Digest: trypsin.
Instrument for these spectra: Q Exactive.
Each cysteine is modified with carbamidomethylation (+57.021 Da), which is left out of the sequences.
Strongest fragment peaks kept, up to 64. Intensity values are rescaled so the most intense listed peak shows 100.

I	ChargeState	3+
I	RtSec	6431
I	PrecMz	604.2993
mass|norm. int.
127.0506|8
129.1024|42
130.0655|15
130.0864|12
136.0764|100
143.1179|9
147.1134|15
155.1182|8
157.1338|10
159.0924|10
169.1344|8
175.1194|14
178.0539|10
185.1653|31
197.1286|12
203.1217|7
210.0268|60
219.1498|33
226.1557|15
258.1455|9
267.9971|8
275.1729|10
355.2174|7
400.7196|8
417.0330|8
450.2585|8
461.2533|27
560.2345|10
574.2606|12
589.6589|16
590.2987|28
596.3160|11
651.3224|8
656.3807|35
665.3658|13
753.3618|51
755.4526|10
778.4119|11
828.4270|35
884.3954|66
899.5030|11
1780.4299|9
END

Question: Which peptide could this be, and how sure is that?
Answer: GDPKLPGYVMYEWQK, firm

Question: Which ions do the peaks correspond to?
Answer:
y1-H2O	129.1024
y1-NH3	130.0864
Imm-Y	136.0764
y1	147.1134
Imm-W	159.0924
internal-PK	226.1557
y2-NH3	258.1455
y2	275.1729
y3	461.2533
y4	590.2987
internal-PKLPGY	656.3807
b7	665.3658
y5	753.3618
b8	828.4270
y6	884.3954

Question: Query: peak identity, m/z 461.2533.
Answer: The ion y3 gives the peak at m/z 461.2533; it corresponds to the last 3 residues (WQK), charge 1+.

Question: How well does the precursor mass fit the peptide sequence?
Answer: The m/z calculates to 604.2993, so the error is 0.0 ppm.

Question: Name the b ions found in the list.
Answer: b7 and b8.

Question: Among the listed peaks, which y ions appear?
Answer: y1, y2, y3, y4, y5 and y6.